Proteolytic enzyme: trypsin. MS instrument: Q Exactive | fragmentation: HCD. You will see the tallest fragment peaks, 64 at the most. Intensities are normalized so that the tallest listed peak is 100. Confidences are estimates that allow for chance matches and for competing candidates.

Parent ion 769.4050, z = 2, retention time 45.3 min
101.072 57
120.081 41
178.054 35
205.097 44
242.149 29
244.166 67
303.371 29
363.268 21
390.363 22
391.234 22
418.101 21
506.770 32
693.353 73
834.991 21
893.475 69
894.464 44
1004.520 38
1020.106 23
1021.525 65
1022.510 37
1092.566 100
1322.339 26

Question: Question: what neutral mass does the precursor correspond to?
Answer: M = (m/z − 1.00728) × 2 = 1536.795 Da.

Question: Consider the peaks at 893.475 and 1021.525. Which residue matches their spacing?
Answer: Difference 128.050, in line with glutamine (Q) (residue mass 128.059).

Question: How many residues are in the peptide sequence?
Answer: The peptide is 14 residues long.

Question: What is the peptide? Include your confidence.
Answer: FGIQAQTVSTNFPK (confident, 99%)

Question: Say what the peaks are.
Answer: [(244.17, "y2"), (391.23, "y3"), (693.35, "y6"), (893.48, "y8"), (1021.53, "y9"), (1092.57, "y10"), (205.10, "b2"), (242.15, "int. IQ"), (101.07, "immonium Q"), (120.08, "immonium F")]

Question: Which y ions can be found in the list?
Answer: y2, y3, y6, y8, y9 and y10.

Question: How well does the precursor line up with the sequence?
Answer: From the calculated m/z, 769.4041, an error of +1.2 ppm follows.

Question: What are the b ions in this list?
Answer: b2.